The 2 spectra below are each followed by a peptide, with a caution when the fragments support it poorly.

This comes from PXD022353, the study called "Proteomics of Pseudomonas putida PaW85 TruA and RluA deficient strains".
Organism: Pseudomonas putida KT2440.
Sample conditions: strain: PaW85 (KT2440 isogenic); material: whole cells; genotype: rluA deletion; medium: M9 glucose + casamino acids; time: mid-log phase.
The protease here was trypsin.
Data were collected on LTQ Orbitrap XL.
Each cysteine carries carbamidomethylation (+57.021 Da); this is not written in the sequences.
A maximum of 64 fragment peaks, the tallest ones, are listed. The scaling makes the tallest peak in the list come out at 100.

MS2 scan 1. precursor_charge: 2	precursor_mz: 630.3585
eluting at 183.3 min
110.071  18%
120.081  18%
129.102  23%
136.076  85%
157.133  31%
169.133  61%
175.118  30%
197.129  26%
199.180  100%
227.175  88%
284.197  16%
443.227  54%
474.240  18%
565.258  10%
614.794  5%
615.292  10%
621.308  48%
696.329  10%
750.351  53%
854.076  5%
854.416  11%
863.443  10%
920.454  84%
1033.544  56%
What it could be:
1) LLLGLEFGNQR | 75%
2) LLIGLEFGNQR | 25%
Fragment matches, taking the likeliest candidate:
120.081	imm F
175.118	y1
199.180	a2
227.175	b2
284.197	int LLG
474.240	y4
621.308	y5
750.351	y6
863.443	y7
920.454	y8
1033.544	y9

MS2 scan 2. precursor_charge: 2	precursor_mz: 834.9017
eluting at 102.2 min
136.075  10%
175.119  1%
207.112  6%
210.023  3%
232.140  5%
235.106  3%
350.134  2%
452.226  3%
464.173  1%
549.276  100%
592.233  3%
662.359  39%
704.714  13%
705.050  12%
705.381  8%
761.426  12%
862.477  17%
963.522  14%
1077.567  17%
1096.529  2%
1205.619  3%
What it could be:
1) YADNQNTTVLPGYGR | 99%
Monoisotopic mass: 1667.7903 Da
Matched intensity: 86%
From protein: Outer membrane ferric siderophore receptor (PP_0267, Q88R67)
Location: 623-637
Fragment matches:
136.075	imm Y
175.119	y1
207.112	a2
232.140	y2
235.106	b2
350.134	b3
452.226	y4
464.173	b4
549.276	y5
592.233	b5
662.359	y6
761.426	y7
862.477	y8
963.522	y9
1077.567	y10
1205.619	y11